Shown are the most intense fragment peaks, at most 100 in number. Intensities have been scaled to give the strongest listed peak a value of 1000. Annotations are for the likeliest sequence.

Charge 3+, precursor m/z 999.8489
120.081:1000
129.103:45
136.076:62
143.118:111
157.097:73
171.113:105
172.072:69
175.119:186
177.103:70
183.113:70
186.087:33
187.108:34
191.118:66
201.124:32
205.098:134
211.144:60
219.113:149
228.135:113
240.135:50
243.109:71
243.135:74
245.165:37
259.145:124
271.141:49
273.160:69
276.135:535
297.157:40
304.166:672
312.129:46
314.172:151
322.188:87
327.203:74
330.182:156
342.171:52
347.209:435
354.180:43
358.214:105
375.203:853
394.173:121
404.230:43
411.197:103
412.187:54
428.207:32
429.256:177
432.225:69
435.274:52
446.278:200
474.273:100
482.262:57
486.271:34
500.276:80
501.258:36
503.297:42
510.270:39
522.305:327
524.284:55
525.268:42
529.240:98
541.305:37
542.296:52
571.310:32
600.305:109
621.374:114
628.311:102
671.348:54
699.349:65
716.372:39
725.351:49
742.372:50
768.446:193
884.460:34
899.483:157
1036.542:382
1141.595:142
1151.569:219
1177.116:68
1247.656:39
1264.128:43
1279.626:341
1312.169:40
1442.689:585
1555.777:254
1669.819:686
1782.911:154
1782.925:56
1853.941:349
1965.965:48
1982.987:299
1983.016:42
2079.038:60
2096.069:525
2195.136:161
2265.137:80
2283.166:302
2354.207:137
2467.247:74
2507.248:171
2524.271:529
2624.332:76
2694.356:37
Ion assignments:
mz,ion
175.12,y1 +R
322.19,y2 +F
435.27,y3 +L
522.31,y4 +S
621.37,y5 +V
768.45,y6 +F
899.48,y7 +M
1036.54,y8 +H
1151.57,y9 +D
1279.63,y10 +Q
1442.69,y11 +Y
1555.78,y12 +L
1669.82,y13 +N
1782.91,y14 +I
1853.94,y15 +A
1982.99,y16 +E
2096.07,y17 +I
2195.14,y18 +V
1141.60,y19^2 +S
1177.12,y20^2 +A
2467.25,y21 +N
2524.27,y22 +G
1312.17,y23^2 +V
2694.36,y24 +A
157.10,b2 +VG
304.17,b3 +F
375.20,b4 +A
474.27,b5 +V
716.37,b8 +GNA
1965.97,y16-NH3
2079.04,y17-NH3
2265.14,y19-NH3
2507.25,y22-NH3
628.31,b7-NH3
699.35,b8-NH3
884.46,b10-H2O
129.10,a2
347.21,a4
446.28,a5
143.12,internal AV-CO
171.11,internal AV
172.07,internal GN
177.10,internal GF-CO
183.11,internal SL-H2O
186.09,internal NA
187.11,internal SV
191.12,internal FA-CO
201.12,internal SL
205.10,internal GF
219.11,internal FA
228.14,internal IN
243.11,internal GNA
243.14,internal IE
271.14,internal VGN
276.14,internal GFA
314.17,internal IEA
120.08,Imm-F
136.08,Imm-Y
Shortlist:
1. VGFAVGNASVIEAINLYQDHMFVSLFR	firm
Modifications: none
Elemental formula: C138H209N35O38S
Monoisotopic mass: 2996.5218 Da
Share of listed intensity explained: 80%
Bond coverage: 25 of 26
Protein match: L-glutamine--4-(methylsulfanyl)-2-oxobutanoate aminotransferase (mtnE, O31665)
Organism: Bacillus subtilis
Measured neutral mass: 2996.525 Da
Order taken from the database: V1-G2

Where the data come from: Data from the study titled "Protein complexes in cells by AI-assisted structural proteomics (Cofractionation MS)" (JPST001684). This sample is of Bacillus subtilis subsp. subtilis str. 168 origin. Sample conditions: strain: 168. Protease for the digest: trypsin. Spectra from Q Exactive.